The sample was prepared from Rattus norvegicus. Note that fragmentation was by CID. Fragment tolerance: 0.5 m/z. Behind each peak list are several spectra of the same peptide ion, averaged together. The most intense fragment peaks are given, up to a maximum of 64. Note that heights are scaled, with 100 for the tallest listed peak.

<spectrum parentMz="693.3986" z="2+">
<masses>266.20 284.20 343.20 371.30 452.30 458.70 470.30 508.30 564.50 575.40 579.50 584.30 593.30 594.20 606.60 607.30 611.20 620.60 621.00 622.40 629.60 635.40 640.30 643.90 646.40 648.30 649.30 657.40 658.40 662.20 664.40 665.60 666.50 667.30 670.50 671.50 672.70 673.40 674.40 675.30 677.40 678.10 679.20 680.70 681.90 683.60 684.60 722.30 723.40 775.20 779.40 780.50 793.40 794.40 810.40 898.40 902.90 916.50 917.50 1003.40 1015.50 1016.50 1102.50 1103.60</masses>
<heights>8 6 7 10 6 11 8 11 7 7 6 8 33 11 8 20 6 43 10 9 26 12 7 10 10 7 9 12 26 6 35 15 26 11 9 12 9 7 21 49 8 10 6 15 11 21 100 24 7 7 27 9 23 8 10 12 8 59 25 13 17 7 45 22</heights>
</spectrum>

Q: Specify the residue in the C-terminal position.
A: K, that is, lysine.

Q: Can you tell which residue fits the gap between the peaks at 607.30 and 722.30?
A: The gap amounts to 115.00; the matching residue is aspartate (D) at residue mass 115.03.

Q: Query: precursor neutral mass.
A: Take the m/z, subtract 1.00728, multiply what remains by 2, and you get 1384.783 Da.

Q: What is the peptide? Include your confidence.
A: VTGLVHDAPIVHK, 0.99

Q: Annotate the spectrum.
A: 284.20 y2, 593.30 y5, 664.40 y6, 779.40 y7, 916.50 y8, 458.70 y8^2, 1015.50 y9, 508.30 y9^2, 643.90 y12^2, 371.30 b4, 470.30 b5, 607.30 b6, 722.30 b7, 793.40 b8, 1003.40 b10, 1102.50 b11, 620.60 b12^2, 266.20 y2-18, 575.40 y5-18, 898.40 y8-18, 452.30 b5-18, 343.20 a4, 684.60 precursor-18^2, 594.20 y5 isotope, 665.60 y6 isotope, 723.40 b7 isotope, 780.50 y7 isotope, 794.40 b8 isotope, 917.50 y8 isotope, 1016.50 y9 isotope, 1103.60 b11 isotope

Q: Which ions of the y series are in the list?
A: y2, y5, y6, y7, y8, y9 and y12.

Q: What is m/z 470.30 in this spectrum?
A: The m/z 470.30 peak is b5, meaning the first 5 residues (VTGLV), charge 1+.